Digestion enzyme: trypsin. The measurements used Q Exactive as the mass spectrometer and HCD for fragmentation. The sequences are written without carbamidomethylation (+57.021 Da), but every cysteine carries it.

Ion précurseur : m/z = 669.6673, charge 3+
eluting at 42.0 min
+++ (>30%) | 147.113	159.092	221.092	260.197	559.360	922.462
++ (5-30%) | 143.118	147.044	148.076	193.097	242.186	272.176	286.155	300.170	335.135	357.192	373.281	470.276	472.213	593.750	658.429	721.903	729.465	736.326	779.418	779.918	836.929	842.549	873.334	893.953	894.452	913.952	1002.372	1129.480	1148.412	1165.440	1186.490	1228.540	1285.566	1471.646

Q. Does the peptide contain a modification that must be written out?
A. No.

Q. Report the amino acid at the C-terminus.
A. K, that is, lysine.

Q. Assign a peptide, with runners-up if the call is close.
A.
* YGNDDERADEIAVWLLK, 0.99

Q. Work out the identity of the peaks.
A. 147.113 [y1] | 260.197 [y2] | 373.281 [y3] | 559.360 [y4] | 658.429 [y5] | 729.465 [y6] | 842.549 [y7] | 721.903 [y12++] | 779.418 [y13++] | 836.929 [y14++] | 893.953 [y15++] | 922.462 [y16++] | 221.092 [b2] | 335.135 [b3] | 1165.440 [b10] | 242.186 [y2-H2O] | 913.952 [y16-NH3++] | 1148.412 [b10-NH3] | 193.097 [a2] | 272.176 [internal WL-CO] | 286.155 [internal VW] | 300.170 [internal WL] | 357.192 [internal AVW] | 470.276 [internal IAVW] | 472.213 [internal DERA] | 159.092 [imm. W] | 779.918 [y13++ iso1] | 894.452 [y15++ iso1]

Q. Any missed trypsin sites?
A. Yes; the enzyme missed 1, after R7.